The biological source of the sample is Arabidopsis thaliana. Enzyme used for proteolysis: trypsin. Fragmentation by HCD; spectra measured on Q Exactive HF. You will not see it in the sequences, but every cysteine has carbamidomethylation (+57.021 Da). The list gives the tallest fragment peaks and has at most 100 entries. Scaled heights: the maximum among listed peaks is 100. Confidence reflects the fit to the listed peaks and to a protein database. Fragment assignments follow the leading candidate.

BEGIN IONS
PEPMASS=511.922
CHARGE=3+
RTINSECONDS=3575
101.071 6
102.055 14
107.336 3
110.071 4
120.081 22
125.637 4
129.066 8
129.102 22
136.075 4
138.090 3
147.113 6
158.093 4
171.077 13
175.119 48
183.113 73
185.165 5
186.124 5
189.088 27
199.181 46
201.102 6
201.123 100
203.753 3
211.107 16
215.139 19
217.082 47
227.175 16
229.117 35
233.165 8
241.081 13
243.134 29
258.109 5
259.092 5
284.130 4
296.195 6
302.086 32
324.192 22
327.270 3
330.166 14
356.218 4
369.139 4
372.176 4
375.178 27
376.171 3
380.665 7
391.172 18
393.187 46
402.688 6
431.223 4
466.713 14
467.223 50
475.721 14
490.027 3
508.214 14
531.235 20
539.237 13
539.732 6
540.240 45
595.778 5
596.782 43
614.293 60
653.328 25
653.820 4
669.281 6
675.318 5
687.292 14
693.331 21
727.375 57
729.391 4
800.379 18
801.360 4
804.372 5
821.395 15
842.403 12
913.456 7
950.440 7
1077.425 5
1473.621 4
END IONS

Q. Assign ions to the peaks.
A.
m/z 175.12: y1+
m/z 393.19: y2+
m/z 508.21: y3+
m/z 693.33: y5+
m/z 821.40: y6+
m/z 950.44: y7+
m/z 475.72: y7++
m/z 540.24: y8++
m/z 596.78: y9++
m/z 653.33: y10++
m/z 229.12: b2+
m/z 158.09: y1-NH3+
m/z 375.18: y2-H2O+
m/z 675.32: y5-H2O+
m/z 804.37: y6-NH3+
m/z 402.69: y6-NH3++
m/z 466.71: y7-H2O++
m/z 531.24: y8-H2O++
m/z 211.11: b2-H2O+
m/z 324.19: b3-H2O+
m/z 102.06: a1+
m/z 201.12: a2+
m/z 356.22: internal-LLE
m/z 372.18: internal-LEE
m/z 101.07: immonium Q

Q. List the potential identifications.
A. EVLLEEQGKDW[Dioxidation]R (prob. 0.90)